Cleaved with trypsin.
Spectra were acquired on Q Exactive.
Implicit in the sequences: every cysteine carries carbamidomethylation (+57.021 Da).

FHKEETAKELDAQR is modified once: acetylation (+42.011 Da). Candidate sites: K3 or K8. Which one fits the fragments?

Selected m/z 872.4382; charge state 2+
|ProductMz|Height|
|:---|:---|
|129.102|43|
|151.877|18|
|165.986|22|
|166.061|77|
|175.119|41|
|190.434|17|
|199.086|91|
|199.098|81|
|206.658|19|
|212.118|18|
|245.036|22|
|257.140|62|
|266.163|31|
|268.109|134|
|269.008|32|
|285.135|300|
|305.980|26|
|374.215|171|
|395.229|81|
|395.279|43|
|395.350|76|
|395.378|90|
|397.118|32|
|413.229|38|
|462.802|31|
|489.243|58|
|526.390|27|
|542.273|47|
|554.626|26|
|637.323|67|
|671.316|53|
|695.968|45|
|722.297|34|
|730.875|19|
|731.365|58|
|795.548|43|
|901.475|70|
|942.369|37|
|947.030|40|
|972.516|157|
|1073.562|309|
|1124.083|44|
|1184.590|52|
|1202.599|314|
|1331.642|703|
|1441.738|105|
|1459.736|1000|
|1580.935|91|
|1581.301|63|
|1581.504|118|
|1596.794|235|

The modification sits at K8, so the peptide is FHKEETAK[+42.0106]ELDAQR. The observation of y9 at 1073.562, y10 at 1202.599 and y11 at 1331.642 is consistent with K8 and inconsistent with K3.

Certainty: highly likely
Fragment assignments: 175.12: y1 | 257.14: a2 | 266.16: int(HK) | 285.14: b2 | 374.22: y3 | 413.23: b3 | 489.24: y4 | 542.27: b4 | 671.32: b5 | 731.37: y6 | 901.48: y7 | 972.52: y8 | 1073.56: y9 | 1184.59: y10-H2O | 1202.60: y10 | 1331.64: y11 | 1441.74: y12-H2O | 1459.74: y12 | 1596.79: y13